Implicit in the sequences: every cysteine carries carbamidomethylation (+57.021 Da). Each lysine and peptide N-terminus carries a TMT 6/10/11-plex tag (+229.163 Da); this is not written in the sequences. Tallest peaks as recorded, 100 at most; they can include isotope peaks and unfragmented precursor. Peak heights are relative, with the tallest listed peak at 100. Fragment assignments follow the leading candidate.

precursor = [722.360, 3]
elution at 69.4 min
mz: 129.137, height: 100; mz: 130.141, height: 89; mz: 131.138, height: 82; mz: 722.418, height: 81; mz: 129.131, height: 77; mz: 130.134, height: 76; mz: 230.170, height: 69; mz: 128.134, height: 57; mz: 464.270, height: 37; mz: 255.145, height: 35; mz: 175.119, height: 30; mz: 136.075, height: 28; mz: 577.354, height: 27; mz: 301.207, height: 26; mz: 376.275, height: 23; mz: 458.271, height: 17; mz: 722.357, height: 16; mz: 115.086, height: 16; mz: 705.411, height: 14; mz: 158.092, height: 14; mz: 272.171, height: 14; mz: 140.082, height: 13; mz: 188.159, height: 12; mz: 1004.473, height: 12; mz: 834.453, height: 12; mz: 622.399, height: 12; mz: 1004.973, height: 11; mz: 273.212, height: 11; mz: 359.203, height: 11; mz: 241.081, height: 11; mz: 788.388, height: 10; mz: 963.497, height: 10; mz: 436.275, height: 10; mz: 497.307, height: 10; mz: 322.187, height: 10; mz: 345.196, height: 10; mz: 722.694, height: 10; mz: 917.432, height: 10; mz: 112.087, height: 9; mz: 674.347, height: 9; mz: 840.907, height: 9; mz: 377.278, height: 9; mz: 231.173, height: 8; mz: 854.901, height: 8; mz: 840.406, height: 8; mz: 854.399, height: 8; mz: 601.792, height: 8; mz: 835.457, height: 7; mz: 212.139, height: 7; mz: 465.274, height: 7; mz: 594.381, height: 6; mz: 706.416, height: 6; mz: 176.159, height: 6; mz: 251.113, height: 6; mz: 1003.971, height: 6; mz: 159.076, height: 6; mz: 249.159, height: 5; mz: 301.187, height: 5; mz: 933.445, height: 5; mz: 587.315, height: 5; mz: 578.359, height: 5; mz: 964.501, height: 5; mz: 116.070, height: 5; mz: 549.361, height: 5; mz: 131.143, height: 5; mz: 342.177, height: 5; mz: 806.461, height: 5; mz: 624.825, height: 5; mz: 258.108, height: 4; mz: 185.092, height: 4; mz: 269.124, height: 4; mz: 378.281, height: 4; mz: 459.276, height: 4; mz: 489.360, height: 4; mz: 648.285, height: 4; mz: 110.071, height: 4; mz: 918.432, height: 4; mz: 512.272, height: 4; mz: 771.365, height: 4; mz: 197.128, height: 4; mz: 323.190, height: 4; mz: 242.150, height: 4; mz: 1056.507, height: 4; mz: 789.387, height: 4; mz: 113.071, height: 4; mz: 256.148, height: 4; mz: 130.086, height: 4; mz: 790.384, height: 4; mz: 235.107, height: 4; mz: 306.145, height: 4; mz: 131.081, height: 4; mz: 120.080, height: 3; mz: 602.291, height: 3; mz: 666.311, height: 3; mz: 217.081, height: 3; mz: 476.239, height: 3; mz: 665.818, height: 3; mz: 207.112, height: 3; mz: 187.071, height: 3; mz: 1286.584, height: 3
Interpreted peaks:
112.087: R-NH3 immonium
128.134: reporter
129.131: reporter
129.137: reporter
130.134: reporter
130.141: reporter
131.138: reporter
131.143: reporter
136.075: Y immonium
158.092: y1-NH3
175.119: y1
185.092: internal-SP
217.081: internal-SE
230.170: intact tag
231.173: intact tag iso1
242.150: internal-LQ
255.145: y2-NH3
256.148: y2-NH3 iso1
258.108: internal-QE
272.171: y2
273.212: a1
301.207: b1
342.177: y3-NH3
359.203: y3
436.275: a2
458.271: y4
459.276: y4 iso1
464.270: b2
465.274: b2 iso1
549.361: a3
577.354: b3
578.359: b3 iso1
587.315: y5
601.792: y10++
602.291: y10++ iso1
624.825: b8++
666.311: y11++
674.347: y6
705.411: b4
706.416: b4 iso1
722.357: precursor+++
722.694: precursor+++ iso1
771.365: y7-NH3
788.388: y7
789.387: y7 iso1
790.384: y7 iso2
806.461: a5
834.453: b5
835.457: b5 iso1
854.399: b12++
854.901: b12++ iso1
917.432: y8
918.432: y8 iso1
963.497: b6
964.501: b6 iso1
1056.507: y9-NH3
Plausible peptides: {"AYLQEEERENSEVSPR": "99%"}
Mods: only the fixed ones; Formula: C88[13C]4H146N25[15N]O34; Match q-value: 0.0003; Organism: Homo sapiens; Observed mass: 2164.058 Da; Order taken from the database: E7-R8

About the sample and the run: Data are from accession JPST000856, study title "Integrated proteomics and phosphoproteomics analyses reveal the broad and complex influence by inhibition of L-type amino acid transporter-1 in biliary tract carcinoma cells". The sample material stems from Homo sapiens. Recorded for this sample: strain: KKU-100; material: biliary tract cancer cells; extract: whole proteome. Digestion of the proteins employed trypsin. Mass spectrometer used: Q Exactive.